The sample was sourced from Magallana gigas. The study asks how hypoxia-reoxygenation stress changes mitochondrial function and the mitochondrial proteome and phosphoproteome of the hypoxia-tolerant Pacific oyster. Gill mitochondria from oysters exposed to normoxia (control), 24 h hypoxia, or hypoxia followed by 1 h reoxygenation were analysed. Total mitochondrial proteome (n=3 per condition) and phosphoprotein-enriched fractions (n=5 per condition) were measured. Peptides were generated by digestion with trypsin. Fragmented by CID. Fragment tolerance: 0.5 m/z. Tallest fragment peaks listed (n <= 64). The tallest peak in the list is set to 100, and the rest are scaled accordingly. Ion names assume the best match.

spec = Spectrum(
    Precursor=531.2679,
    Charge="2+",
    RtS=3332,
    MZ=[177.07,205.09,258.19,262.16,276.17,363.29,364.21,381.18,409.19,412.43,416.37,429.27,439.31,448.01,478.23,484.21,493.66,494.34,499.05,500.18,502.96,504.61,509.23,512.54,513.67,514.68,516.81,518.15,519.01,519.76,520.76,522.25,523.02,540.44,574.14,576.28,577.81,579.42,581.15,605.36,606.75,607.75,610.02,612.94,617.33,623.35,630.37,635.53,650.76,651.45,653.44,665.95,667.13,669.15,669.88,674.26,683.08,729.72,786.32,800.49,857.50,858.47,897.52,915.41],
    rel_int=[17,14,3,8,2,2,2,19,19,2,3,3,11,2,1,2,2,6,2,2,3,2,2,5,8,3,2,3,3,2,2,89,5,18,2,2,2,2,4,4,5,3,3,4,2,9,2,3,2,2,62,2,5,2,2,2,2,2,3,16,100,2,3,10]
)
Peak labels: 177.07 a2, 205.09 b2, 258.19 y2-H2O, 262.16 b3, 276.17 y2, 381.18 a4, 409.19 b4, 429.27 y7^2, 439.31 y3, 502.96 y8^2, 540.44 y4, 605.36 b6-H2O, 623.35 b6, 653.44 y5, 786.32 b7, 800.49 y6, 857.50 y7, 858.47 y7 isotope, 897.52 b8-H2O, 915.41 b8
Rank 1: GFGFITYEK
Conf.: 0.99
Modifications: none | Mass error: -1.6 ppm | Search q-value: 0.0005 | Precursor neutral mass: 1060.521 Da | Residues the ladder does not order: none